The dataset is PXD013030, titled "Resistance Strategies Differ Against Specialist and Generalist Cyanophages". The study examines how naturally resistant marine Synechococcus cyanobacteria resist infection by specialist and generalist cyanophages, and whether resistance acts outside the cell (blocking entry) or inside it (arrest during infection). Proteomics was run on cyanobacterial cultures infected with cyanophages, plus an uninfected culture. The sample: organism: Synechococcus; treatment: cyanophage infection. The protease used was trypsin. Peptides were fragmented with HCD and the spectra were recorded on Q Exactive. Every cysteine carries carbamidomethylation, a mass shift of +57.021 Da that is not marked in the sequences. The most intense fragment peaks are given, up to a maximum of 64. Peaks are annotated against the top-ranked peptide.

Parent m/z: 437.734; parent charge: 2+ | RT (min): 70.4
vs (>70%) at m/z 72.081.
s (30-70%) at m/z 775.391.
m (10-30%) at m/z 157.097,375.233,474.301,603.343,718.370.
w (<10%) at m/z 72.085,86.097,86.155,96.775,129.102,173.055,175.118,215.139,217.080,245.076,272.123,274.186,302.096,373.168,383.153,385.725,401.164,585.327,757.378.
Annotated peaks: 72.081 imm. V, 129.102 a2, 157.097 b2, 173.055 int(GD), 175.118 y1, 217.080 int(DE-CO), 245.076 int(DE), 272.123 b3, 274.186 y2, 302.096 int(GDE), 373.168 a4, 375.233 y3, 383.153 b4-H2O, 401.164 b4, 474.301 y4, 585.327 y5-H2O, 603.343 y5, 718.370 y6, 757.378 y7-H2O, 775.391 y7
Likeliest peptide: VGDEVTVR
Confidence in the match: firm
Modified residues: none; Elemental formula: C36H63N11O14; Calculated monoisotopic mass: 873.4556 Da; Matched intensity: 94%; Backbone bonds with an ion: 7 of 7; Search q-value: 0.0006; Residues the ladder does not order: none